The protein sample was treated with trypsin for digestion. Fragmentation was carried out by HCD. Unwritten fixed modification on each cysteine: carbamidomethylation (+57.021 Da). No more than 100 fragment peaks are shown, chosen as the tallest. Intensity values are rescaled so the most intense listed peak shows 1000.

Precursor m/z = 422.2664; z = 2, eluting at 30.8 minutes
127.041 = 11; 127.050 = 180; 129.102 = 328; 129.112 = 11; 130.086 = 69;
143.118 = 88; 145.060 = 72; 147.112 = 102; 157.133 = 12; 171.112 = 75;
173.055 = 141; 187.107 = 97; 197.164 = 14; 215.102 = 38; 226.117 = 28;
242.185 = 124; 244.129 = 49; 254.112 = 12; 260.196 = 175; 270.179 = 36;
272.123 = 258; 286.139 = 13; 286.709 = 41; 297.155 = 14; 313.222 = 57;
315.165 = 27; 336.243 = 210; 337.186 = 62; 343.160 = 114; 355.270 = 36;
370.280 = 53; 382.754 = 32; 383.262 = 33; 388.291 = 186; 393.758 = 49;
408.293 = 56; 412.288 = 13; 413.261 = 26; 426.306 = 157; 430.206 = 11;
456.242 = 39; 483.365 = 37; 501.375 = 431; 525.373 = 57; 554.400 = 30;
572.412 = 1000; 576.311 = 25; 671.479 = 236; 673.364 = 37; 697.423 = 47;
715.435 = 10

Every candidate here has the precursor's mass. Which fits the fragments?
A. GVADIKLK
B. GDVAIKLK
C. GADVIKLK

It's B: GDVAIKLK.

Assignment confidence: very strong, 99%
Annotated peaks: y1 (147.112), y2 (260.196), y3 (388.291), y4 (501.375), y5 (572.412), y5 2+ (286.709), y6 (671.479), y6 2+ (336.243), y7 2+ (393.758), b2 (173.055), b3 (272.123), b4 (343.160), b5 (456.242), b7 (697.423), y1-H2O (129.102), y1-NH3 (130.086), y2-H2O (242.185), y3-H2O (370.280), y4-H2O (483.365), b3-H2O (254.112), a2 (145.060), a3 (244.129), a4 (315.165), precursor-H2O 2+ (413.261), int VA-CO (143.118), int VA (171.112), int DV-CO (187.107), int DV (215.102), int DVA (286.139), int AIK (313.222), int IKL (355.270), int VAIK (412.288), int AIKL (426.306)